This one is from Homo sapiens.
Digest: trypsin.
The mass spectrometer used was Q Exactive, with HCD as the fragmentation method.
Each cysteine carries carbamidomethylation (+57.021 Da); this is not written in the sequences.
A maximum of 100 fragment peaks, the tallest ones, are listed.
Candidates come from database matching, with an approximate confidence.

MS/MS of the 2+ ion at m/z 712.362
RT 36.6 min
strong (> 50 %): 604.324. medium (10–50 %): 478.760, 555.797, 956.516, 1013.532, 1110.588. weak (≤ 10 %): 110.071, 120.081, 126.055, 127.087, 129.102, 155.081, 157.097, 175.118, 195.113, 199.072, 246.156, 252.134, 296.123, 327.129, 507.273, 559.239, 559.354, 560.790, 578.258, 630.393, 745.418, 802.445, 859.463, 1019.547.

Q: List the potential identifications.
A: ESPPGPGGDASLLAR 99%

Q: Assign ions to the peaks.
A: 127.087 (PG-CO internal); 155.081 (PG internal); 175.118 (y1); 195.113 (PP internal); 199.072 (b2-H2O); 246.156 (y2); 252.134 (PPG internal); 296.123 (b3-H2O); 327.129 (PGGD internal); 478.760 (y10++); 507.273 (y11++); 555.797 (y12++); 559.354 (y5); 604.324 (y13++); 630.393 (y6); 745.418 (y7); 802.445 (y8); 859.463 (y9); 956.516 (y10); 1013.532 (y11); 1110.588 (y12)

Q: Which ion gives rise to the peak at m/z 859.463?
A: Identity of m/z 859.463: y9 - the last 9 residues (GGDASLLAR), charge 1+.

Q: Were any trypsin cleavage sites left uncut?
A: None present.

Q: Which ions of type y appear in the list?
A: y1, y2, y5, y6, y7, y8, y9, y10, y11, y12 and y13.

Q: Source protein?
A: Extracellular serine/threonine protein kinase FAM20C (FAM20C, Q8IXL6), residues 149 to 163.